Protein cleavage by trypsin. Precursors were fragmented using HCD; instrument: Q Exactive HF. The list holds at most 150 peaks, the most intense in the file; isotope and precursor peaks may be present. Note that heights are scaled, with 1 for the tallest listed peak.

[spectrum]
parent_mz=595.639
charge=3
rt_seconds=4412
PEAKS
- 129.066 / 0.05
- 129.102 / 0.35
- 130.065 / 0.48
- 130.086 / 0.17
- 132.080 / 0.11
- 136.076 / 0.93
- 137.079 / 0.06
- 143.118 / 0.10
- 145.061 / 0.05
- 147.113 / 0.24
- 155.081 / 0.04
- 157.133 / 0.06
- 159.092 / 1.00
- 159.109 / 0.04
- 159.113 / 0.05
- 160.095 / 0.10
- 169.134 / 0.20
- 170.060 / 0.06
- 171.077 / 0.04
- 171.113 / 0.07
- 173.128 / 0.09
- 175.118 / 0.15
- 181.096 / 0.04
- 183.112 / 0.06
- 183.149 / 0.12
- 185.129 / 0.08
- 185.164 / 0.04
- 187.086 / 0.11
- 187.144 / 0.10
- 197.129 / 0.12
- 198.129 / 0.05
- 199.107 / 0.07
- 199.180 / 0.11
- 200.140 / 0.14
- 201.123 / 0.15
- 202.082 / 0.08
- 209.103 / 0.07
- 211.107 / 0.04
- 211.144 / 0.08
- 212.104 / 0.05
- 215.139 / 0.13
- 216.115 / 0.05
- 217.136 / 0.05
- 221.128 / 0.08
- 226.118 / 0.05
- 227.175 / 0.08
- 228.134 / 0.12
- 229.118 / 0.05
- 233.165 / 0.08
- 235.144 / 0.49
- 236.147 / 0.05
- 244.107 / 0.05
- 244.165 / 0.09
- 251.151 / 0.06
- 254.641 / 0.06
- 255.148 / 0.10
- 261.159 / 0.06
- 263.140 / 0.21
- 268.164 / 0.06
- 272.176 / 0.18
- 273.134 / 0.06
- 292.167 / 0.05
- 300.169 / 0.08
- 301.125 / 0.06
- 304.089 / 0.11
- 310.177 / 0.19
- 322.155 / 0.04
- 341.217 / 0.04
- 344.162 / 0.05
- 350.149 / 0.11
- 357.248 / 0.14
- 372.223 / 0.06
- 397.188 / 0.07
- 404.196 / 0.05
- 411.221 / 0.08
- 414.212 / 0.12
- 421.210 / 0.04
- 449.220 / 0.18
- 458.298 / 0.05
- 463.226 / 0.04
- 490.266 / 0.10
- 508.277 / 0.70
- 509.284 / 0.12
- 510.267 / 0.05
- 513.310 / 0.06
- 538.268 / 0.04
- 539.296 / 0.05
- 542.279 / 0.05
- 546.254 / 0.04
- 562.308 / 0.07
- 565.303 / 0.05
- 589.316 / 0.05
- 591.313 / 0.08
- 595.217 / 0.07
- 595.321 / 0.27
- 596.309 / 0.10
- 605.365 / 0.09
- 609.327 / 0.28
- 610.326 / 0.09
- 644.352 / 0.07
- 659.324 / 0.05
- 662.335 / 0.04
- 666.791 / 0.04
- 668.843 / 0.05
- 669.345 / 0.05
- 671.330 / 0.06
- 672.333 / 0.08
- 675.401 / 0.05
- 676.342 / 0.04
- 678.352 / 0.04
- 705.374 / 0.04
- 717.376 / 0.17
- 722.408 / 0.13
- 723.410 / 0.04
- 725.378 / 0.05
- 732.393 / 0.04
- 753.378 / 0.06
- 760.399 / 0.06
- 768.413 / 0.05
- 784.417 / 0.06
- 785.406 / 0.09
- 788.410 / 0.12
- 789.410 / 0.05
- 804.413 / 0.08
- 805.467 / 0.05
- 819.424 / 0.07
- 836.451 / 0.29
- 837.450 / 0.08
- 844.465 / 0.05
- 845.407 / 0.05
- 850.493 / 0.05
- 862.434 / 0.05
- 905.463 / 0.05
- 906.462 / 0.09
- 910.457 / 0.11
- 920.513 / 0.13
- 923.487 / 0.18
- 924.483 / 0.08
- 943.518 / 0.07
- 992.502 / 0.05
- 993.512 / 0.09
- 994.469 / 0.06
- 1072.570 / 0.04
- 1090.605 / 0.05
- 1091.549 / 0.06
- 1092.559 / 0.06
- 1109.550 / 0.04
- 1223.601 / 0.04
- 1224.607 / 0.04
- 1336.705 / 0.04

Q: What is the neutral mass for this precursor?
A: A neutral mass of 1783.895 Da follows from (m/z − 1.00728) × 3.

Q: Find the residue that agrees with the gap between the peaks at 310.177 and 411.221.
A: Observed difference: 101.044. Matching residue: threonine (T). Residue mass: 101.048.

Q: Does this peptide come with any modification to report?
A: None.

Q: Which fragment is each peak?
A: 147.113 = y1, 310.177 = y2, 411.221 = y3, 508.277 = y4, 254.641 = y4^2+, 609.327 = y5, 722.408 = y6, 836.451 = y7, 923.487 = y8, 1109.550 = y9, 1223.601 = y10, 1336.705 = y11, 668.843 = y11^2+, 263.140 = b2, 449.220 = b3, 562.308 = b4, 676.342 = b5, 862.434 = b6, 129.102 = y1-18, 130.086 = y1-17, 292.167 = y2-18, 490.266 = y4-18, 591.313 = y5-18, 705.374 = y6-17, 819.424 = y7-17, 905.463 = y8-18, 906.462 = y8-17, 1091.549 = y9-18, 753.378 = y12-17^2+, 659.324 = b5-17, 845.407 = b6-17, 235.144 = a2, 171.113 = int(TP-28), 181.096 = int(TP-18), 187.144 = int(LT-28), 197.129 = int(LT-18), 199.107 = int(TP), 200.140 = int(LN-28), 202.082 = int(SN), 215.139 = int(LT), 228.134 = int(LN), 272.176 = int(WL-28), 300.169 = int(WL), 322.155 = int(YW-28), 350.149 = int(YW), 414.212 = int(WLN), 136.076 = Imm-Y, 159.092 = Imm-W, 137.079 = Imm-Y M+1, 160.095 = Imm-W M+1, 236.147 = a2 M+1, 509.284 = y4 M+1, 610.326 = y5 M+1, 669.345 = y11^2+ M+1, 723.410 = y6 M+1, 837.450 = y7 M+1, 924.483 = y8 M+1, 1092.559 = y9-18 M+1, 1224.607 = y10 M+1

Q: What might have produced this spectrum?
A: {"VYWLNWSNLTPTYK": "firm, 99%"}

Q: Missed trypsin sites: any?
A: None present.

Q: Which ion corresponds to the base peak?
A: The m/z 159.092 peak is Imm-W, meaning the immonium ion of tryptophan.

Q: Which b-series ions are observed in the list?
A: b2, b3, b4, b5 and b6.

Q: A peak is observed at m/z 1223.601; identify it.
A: It is y10 at m/z 1223.601: the last 10 residues (NWSNLTPTYK), charge 1+.